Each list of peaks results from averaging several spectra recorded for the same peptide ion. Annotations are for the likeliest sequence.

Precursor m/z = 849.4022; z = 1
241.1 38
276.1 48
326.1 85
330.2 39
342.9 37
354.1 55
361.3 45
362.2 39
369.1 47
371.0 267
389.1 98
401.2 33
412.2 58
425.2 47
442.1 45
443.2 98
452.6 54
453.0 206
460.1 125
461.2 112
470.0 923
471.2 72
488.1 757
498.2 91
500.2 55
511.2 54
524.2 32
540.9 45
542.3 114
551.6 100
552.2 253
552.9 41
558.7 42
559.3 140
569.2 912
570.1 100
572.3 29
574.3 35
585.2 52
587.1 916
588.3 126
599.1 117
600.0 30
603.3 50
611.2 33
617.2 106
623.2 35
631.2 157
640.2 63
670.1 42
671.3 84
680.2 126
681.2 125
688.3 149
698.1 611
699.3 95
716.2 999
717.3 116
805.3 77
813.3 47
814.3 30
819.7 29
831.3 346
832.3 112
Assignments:
y6+	631.2
b4+	389.1
b5+ +V	488.1
b6+ +V	587.1
b7+ +E	716.2
b4-H2O+	371.0
b5-H2O+	470.0
b6-H2O+	569.2
b7-H2O+	698.1
a5+	460.1
a7+	688.3
precursor-H2O+	831.3
b6-H2O+ isotope	570.1
b7+ isotope	717.3
Match: SMGLVVED
Reliability: very high
Mods: none; Molecular formula: C35H60N8O14S; Intensity explained: 64%; Bonds covered: 5 of 7; Species: Escherichia coli; Order not fixed by the main ion series: S1-M2, G3-L4

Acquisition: Sample origin: Escherichia coli. Precursor fragmentation: CID. Fragment masses are of low resolution, good to about 0.5 m/z.